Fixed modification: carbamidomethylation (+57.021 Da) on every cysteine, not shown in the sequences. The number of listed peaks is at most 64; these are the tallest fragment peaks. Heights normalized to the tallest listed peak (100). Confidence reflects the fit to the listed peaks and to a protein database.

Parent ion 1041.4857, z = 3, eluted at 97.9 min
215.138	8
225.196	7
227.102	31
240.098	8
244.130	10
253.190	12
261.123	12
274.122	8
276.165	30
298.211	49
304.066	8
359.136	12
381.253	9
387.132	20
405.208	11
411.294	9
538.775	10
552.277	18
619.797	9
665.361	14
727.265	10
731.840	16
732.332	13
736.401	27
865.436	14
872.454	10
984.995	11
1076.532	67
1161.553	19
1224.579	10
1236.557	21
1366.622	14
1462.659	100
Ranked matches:
  ALLITAECINCGACLPECPNEAIFETR (0.90)
Modified residues: only the fixed ones | Formula: C131H212N36O44S4 | Theoretical neutral mass: 3121.4341 Da | Error: +0.4 ppm | Bonds covered: 12 of 26 | Measured neutral mass: 3121.435 Da | Residues whose order the peaks leave open: A1-L3, T5-C8, I9-L15, P16-E17, P19-N20, T26-R27
Ions assigned:
215.138	8 [internal-IT]
225.196	7 [unknown]
227.102	31 [internal-PE]
240.098	8 [unknown]
244.130	10 [unknown]
253.190	12 [unknown]
261.123	12 [unknown]
274.122	8 [internal-CI]
276.165	30 [y2]
298.211	49 [b3]
304.066	8 [unknown]
359.136	12 [unknown]
381.253	9 [unknown]
387.132	20 [internal-PEC]
405.208	11 [y3]
411.294	9 [b4]
538.775	10 [y9^2]
552.277	18 [y4]
619.797	9 [unknown]
665.361	14 [y5]
727.265	10 [internal-PECPNE]
731.840	16 [y12^2]
732.332	13 [unknown]
736.401	27 [y6]
865.436	14 [y7]
872.454	10 [b8]
984.995	11 [unknown]
1076.532	67 [y9]
1161.553	19 [unknown]
1224.579	10 [unknown]
1236.557	21 [y10]
1366.622	14 [unknown]
1462.659	100 [y12]

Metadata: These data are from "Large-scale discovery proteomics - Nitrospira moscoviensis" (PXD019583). The sample derives from Nitrospira moscoviensis. Conditions of this sample: run type: fraction series; strain: M-1; genome: NZ_CP011801.1; material: cells; medium: NOB mineral salts medium with nitrite; setting: membrane bioreactor, steady state; extract: soluble protein fraction, high pH reversed-phase fractionated; fraction: high pH fraction 6. Proteolysis was carried out with trypsin. The mass spectrometer was Q Exactive.